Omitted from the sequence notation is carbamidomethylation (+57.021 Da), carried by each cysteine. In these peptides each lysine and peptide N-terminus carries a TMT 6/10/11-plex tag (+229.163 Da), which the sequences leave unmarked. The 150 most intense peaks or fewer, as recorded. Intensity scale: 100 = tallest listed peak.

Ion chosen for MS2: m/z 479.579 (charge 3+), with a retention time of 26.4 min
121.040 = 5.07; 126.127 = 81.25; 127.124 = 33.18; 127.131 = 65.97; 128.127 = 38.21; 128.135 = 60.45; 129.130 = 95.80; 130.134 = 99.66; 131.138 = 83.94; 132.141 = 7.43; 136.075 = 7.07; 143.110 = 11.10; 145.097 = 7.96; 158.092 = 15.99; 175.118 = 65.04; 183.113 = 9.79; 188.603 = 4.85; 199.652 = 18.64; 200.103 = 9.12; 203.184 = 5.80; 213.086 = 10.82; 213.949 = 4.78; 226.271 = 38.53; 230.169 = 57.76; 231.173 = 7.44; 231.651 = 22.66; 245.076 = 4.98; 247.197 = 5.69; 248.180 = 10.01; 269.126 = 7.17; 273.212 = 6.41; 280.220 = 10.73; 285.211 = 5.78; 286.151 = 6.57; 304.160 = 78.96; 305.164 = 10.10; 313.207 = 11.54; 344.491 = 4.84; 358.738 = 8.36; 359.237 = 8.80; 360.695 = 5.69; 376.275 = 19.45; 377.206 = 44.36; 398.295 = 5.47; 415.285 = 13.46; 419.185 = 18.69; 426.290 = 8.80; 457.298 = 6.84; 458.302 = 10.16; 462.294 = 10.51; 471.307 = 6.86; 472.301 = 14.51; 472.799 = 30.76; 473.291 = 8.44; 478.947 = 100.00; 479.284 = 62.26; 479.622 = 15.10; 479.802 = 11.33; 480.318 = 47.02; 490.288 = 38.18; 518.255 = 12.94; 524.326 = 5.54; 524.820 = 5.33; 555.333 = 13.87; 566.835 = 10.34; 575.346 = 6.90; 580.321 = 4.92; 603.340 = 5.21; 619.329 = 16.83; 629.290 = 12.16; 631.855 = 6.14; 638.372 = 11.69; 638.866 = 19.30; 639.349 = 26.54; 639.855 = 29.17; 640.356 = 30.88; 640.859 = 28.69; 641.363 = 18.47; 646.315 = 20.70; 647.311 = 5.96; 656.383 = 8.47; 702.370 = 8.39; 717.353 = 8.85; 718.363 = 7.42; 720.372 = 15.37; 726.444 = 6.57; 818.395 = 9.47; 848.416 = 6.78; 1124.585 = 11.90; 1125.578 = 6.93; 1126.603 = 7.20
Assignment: M[Oxidation]IETAQVDER (0.99)
Mods: oxidation on M1
Formula: C56[13C]4H102N15[15N]O22S
Calculated mass: 1435.7180 Da
Share of listed intensity explained: 55%
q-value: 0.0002
Source protein: Ras-related protein Rab-21 (RAB21, Q9UL25)
Taxon: Homo sapiens
Precursor neutral mass: 1435.715 Da
Order not fixed by the main ion series: none
What each peak is: 130.134 reporter, 129.130 reporter, 131.138 reporter, 126.127 reporter, 304.160 y2+, 127.131 reporter, 175.118 y1+, 128.135 reporter, 230.169 tag ion, 377.206 b1+, 128.127 reporter, 490.288 b2+, 127.124 reporter, 646.315 y5+, 419.185 y3+, 619.329 b3+, 158.092 y1-NH3+, 720.372 b4+, 555.333 b3-CH4SO+, 518.255 y4+, 629.290 y5-NH3+, 462.294 a2+, 305.164 y2+ iso1, 818.395 y7+, 717.353 y6+, 426.290 b2-CH4SO+, 656.383 b4-CH4SO+, 702.370 b4-H2O+, 231.173 tag ion iso1, 132.141 reporter iso1, 286.151 y2-H2O+

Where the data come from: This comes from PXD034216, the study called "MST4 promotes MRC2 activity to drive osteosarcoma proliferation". This one is from Homo sapiens. Conditions of this sample: strain: SaOS-2; material: osteosarcoma cells; tmt mix: MST4 overexpression and empty vector control, three replicates each. Digestion of the proteins employed trypsin. Instrument = Orbitrap Fusion; fragmentation = HCD.